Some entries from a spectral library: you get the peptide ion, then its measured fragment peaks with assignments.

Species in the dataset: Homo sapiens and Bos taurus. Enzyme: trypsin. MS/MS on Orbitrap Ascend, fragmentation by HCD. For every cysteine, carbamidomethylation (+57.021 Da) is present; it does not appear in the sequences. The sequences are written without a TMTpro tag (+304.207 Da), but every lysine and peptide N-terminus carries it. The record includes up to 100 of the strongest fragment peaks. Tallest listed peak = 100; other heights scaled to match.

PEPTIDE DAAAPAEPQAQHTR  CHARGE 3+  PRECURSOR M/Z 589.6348
[169.10]=12 internal AP;
[175.12]=4 y1;
[198.12]=2 internal PQ-CO;
[226.12]=6 internal PQ;
[270.14]=5;
[276.16]=5 y2;
[297.15]=2 internal PQA;
[298.14]=26 internal PAE;
[317.18]=2;
[337.15]=1;
[361.69]=1 y6-H2O++;
[362.18]=1 y6-NH3++;
[365.70]=7;
[369.17]=1 internal APAE;
[395.19]=1 internal PAEP;
[401.22]=3;
[401.58]=1;
[401.69]=5;
[410.21]=2 y7-H2O++;
[410.70]=1 y7-NH3++;
[413.22]=5 y3;
[419.22]=48 y7++;
[420.24]=7 b1;
[425.22]=1;
[465.73]=1;
[466.22]=1;
[474.73]=8 y8-H2O++;
[491.27]=11 b2;
[523.27]=2 y4-H2O;
[534.31]=3 a3;
[541.29]=6 y4;
[542.28]=2;
[556.65]=2;
[556.99]=2;
[557.27]=4;
[557.78]=1;
[558.77]=4 y10-H2O++;
[561.31]=2;
[562.31]=39 b3;
[567.78]=19 y10++;
[583.63]=3 precursor-H2O+++;
[583.97]=3 precursor-NH3+++;
[605.36]=5;
[612.31]=16 y5;
[632.35]=6;
[633.35]=100 b4;
[722.37]=1 y6-H2O;
[723.34]=2 y6-NH3;
[740.37]=8 y6;
[741.38]=3;
[773.43]=2;
[801.43]=13 b6;
[802.43]=4;
[805.87]=1;
[806.41]=2;
[819.42]=1 y7-H2O;
[820.40]=4 y7-NH3;
[837.42]=82 y7;
[838.03]=2;
[902.47]=3;
[930.48]=25 b7;
[948.46]=3 y8-H2O;
[949.44]=2 y8-NH3;
[966.47]=10 y8;
[1020.48]=2 y9-NH3;
[1023.50]=1;
[1037.52]=8 y9;
[1117.49]=1;
[1134.55]=10 y10;
[1135.51]=4
How sure: confident

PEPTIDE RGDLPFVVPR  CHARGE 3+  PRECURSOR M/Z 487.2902
[158.09]=3 y1-NH3;
[175.12]=11 y1;
[217.13]=6 internal PF-CO;
[231.16]=3 b1++;
[245.13]=3 internal PF;
[255.14]=20 y2-NH3;
[256.14]=3;
[268.68]=3;
[272.17]=11 y2;
[281.19]=9;
[287.65]=2;
[289.16]=4;
[317.18]=100 b3++;
[318.17]=3;
[344.19]=5 internal PFV;
[357.71]=8 y6++;
[371.24]=6 y3;
[373.72]=13 b4++;
[406.25]=3;
[422.25]=3 b5++;
[443.25]=3;
[470.30]=13 y4;
[471.31]=4;
[478.24]=15;
[481.63]=3 precursor-NH3+++;
[481.78]=3;
[495.78]=15 b6++;
[507.24]=5;
[531.32]=4;
[545.33]=17 b7++;
[545.82]=10;
[591.34]=3;
[594.85]=6 b8++;
[595.36]=6;
[616.33]=19 b3-NH3;
[617.36]=13 y5;
[618.38]=3;
[633.35]=5 b3;
[643.87]=3;
[644.37]=9;
[652.42]=3;
[652.66]=2;
[652.88]=98;
[653.37]=66;
[653.86]=26;
[667.39]=19;
[667.87]=12;
[714.43]=30 y6;
[715.42]=13;
[716.43]=3;
[729.41]=7 b4-NH3;
[807.43]=3;
[827.50]=31 y7;
[828.52]=20;
[835.46]=3;
[864.46]=3;
[934.53]=3;
[935.48]=3;
[990.57]=4 b6;
[999.57]=4 y9;
[1033.56]=5;
[1034.61]=3
How sure: confident

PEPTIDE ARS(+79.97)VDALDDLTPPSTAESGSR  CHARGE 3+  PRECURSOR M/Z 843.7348
[136.07]=4;
[167.08]=5 internal PS-H2O;
[171.11]=4;
[175.12]=13 y1;
[185.09]=4 internal PS;
[230.17]=18;
[301.19]=6 b3-H3PO4++;
[305.21]=12 tag ion;
[323.22]=4;
[388.28]=7;
[406.20]=5 y4;
[408.23]=11 b5-H3PO4++;
[417.24]=5;
[443.75]=4 b6-H3PO4++;
[446.21]=6 y9++;
[451.32]=16;
[457.22]=19 b5++;
[492.74]=13 b6++;
[494.73]=65 y10++;
[529.77]=4;
[542.78]=5;
[543.28]=5;
[548.37]=5;
[549.28]=4 b7++;
[549.78]=5;
[551.79]=11;
[557.81]=8 b8-H3PO4++;
[599.32]=6;
[606.79]=14 b8++;
[608.33]=5;
[615.32]=23 b9-H3PO4++;
[624.33]=6;
[664.31]=28 b9++;
[664.87]=4;
[671.86]=10 b10-H3PO4++;
[700.38]=8;
[704.88]=4;
[707.34]=6;
[713.38]=11;
[720.85]=9 b10++;
[721.35]=14 b10++ M+1;
[722.38]=10 b11-H3PO4++;
[731.39]=4;
[733.37]=4;
[737.39]=4;
[746.38]=15;
[749.36]=6;
[755.38]=4;
[762.37]=28 b11-H2O++;
[762.87]=29 b11-NH3++;
[771.37]=5 b11++;
[771.88]=5;
[778.46]=7;
[778.94]=4;
[786.37]=5;
[789.70]=5;
[794.36]=11 y8;
[794.95]=13;
[796.73]=6;
[798.42]=4;
[805.07]=6;
[805.41]=12;
[805.75]=8;
[810.43]=4;
[811.09]=10;
[811.41]=29;
[816.45]=4;
[817.07]=4;
[817.42]=9;
[819.21]=5;
[837.74]=4 precursor-H2O+++;
[864.47]=11;
[875.38]=4;
[881.49]=4;
[891.41]=39 y9;
[970.45]=7 y10-H2O;
[971.44]=6 y10-NH3;
[988.46]=100 y10;
[1021.52]=4;
[1040.21]=5;
[1046.48]=5;
[1073.54]=8;
[1089.50]=16 y11;
[1130.06]=6;
[1138.58]=8;
[1139.05]=16;
[1188.05]=5;
[1188.65]=4;
[1202.59]=12 y12;
[1229.64]=7 b9-H3PO4;
[1317.61]=9 y13;
[1327.62]=4 b9;
[1400.74]=4;
[1425.76]=5;
[1426.75]=6;
[1432.64]=4 y14;
[1433.64]=6 y14 M+1;
[1443.77]=7 b11-H3PO4;
[1523.72]=5 b11-H2O;
[1524.74]=7 b11-H2O M+1
How sure: confident